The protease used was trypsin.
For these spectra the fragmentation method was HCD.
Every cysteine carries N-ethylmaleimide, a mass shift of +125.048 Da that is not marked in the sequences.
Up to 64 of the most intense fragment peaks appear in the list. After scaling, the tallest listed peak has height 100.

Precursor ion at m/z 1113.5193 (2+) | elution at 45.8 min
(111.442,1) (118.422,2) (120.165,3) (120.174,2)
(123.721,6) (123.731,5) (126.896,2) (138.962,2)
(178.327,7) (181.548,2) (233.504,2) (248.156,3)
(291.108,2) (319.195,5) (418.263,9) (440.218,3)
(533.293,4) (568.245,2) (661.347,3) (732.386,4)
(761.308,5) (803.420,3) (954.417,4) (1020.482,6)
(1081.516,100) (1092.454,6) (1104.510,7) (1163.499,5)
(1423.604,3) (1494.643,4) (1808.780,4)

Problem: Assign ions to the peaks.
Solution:
mz,ion
248.156,y2
319.195,y3
418.263,y4
533.293,y5
661.347,y6
732.386,y7
761.308,b7
803.420,y8
954.417,b18²⁺
1020.482,y19²⁺
1081.516,prec-CH4SO²⁺
1092.454,b10
1104.510,prec-H2O²⁺
1163.499,b11
1423.604,b13
1494.643,b14
1808.780,b17

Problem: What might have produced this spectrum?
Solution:
#1 ADRDESSPYAAM(+15.99)LAAQDVATK (confidence 99%)

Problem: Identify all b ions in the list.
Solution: b7, b10, b11, b13, b14, b17 and b18.

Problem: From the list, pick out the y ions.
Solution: y2, y3, y4, y5, y6, y7, y8 and y19.

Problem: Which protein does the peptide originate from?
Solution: Ribosomal protein S11-domain containing protein (AAT19DRAFT_9265, A0A2T0AJK2, Rhodotorula toruloides), residues 97 to 117; it is shared, with other genes numbering 3.